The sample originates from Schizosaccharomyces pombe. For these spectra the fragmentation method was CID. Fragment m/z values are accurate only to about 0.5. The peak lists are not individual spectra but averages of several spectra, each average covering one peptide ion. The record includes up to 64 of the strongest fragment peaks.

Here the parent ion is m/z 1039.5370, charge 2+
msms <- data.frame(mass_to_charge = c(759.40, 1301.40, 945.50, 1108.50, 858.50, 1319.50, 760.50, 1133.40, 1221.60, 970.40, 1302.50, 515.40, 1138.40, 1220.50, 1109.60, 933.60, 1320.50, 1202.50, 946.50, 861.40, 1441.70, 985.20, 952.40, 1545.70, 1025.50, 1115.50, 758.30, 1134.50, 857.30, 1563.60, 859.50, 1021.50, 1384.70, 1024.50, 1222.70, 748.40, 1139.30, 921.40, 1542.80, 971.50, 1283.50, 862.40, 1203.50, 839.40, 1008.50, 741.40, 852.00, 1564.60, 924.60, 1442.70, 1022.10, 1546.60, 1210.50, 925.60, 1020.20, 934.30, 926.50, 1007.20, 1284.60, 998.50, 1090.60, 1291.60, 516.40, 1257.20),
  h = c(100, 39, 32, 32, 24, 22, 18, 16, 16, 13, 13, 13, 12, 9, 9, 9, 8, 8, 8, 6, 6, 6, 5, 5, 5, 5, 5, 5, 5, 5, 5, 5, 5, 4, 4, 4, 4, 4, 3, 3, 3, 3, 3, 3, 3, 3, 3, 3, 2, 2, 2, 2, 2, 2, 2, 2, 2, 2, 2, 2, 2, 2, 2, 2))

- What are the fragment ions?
    515.40 y5
  759.40 y7
  858.50 y8
  945.50 y9
  1108.50 y10
  1221.60 y11
  1384.70 y12
  1441.70 y13
  1542.80 y14
  852.00 y15++
  933.60 y16++
  857.30 b7
  970.40 b8
  1133.40 b9
  1220.50 b10
  1319.50 b11
  1563.60 b13
  741.40 y7-H2O
  1090.60 y10-H2O
  839.40 b7-H2O
  952.40 b8-H2O
  1115.50 b9-H2O
  1202.50 b10-H2O
  1545.70 b13-H2O
  1291.60 a11
  516.40 y5 13C
  760.50 y7 13C
  859.50 y8 13C
  946.50 y9 13C
  971.50 b8 13C
  1109.60 y10 13C
  1134.50 b9 13C
  1203.50 b10-H2O 13C
  1222.70 y11 13C
  1320.50 b11 13C
  1442.70 y13 13C
  1546.60 b13-H2O 13C
  1564.60 b13 13C

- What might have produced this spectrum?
  1. VIYC[Carbamidomethyl]TGYLYSVPFPSLAK (99%)

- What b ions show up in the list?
  b7, b8, b9, b10, b11 and b13.

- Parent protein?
  Thiol-specific monooxygenase (fmo1, Q9HFE4), residues 284 to 301.